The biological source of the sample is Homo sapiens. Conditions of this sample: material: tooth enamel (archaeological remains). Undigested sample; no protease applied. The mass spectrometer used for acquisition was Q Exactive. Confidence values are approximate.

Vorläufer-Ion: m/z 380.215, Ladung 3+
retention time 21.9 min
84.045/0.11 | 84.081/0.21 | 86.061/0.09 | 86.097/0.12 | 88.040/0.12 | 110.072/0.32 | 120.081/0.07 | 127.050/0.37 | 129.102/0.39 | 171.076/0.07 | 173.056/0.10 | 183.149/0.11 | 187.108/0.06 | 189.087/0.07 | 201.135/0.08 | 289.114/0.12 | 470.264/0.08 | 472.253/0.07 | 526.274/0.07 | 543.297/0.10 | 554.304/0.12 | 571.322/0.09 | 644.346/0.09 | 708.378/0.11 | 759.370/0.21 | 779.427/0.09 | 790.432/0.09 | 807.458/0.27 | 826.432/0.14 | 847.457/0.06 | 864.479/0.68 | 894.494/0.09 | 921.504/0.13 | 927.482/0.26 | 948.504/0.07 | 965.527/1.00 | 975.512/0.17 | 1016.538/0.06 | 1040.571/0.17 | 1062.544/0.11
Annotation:
472.253,b4
571.322,b5
708.378,b6
779.427,b7
554.304,b5-NH3
88.040,a1
189.087,a2
84.081,immonium K-NH3
110.072,immonium H
ID: DTRVVHAAKAA, probability 0.90
Mods: none | Formula: C48H83N17O15 | Theoretical neutral mass: 1137.6255 Da | Intensity explained: 18% | Cleavages seen: 4 of 10 | Protein match: Alpha-2-HS-glycoprotein (AHSG, P02765) | Measured neutral mass: 1137.623 Da